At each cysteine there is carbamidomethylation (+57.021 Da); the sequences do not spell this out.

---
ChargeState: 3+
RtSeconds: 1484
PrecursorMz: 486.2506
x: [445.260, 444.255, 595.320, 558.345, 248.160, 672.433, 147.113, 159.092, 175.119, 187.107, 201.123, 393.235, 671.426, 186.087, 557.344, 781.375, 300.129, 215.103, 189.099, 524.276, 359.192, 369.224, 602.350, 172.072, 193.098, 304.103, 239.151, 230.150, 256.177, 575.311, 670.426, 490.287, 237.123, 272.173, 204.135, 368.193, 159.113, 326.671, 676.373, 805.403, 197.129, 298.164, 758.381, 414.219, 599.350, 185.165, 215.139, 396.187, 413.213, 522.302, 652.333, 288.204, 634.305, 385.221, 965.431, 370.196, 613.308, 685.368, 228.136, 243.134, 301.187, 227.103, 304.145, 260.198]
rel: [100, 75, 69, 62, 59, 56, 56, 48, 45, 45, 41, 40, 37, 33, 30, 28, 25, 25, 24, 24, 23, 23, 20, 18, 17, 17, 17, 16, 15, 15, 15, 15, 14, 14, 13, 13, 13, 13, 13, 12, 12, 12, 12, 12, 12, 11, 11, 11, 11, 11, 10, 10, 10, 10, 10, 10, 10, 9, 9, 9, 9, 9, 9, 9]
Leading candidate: VRHMQEWLETK (prob. 99%)
Theoretical neutral mass: 1455.7293 Da | Matched intensity: 26%
Marked peaks:
y2	248.160
y1	147.113
imm W	159.092
b3	393.235
b6	781.375
b4	524.276
y3-H2O	359.192
b2-NH3	239.151
y2-H2O	230.150
b2	256.177
y4	490.287
b5^2	326.671
y5	676.373
y6	805.403
b5	652.333
Probable second peptide in the scan: GGGQIIPTAR, 2+, precursor 485.28. Ions: b3 172.072, y1 175.119, b4 300.129, b5 413.213, y4 444.255, y5 557.344, y6 670.426

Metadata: The material is from Bos taurus. The sample: material: anterior pituitary; time: 21 weeks of age. Proteolytic enzyme: trypsin. Setup: Q Exactive HF, HCD.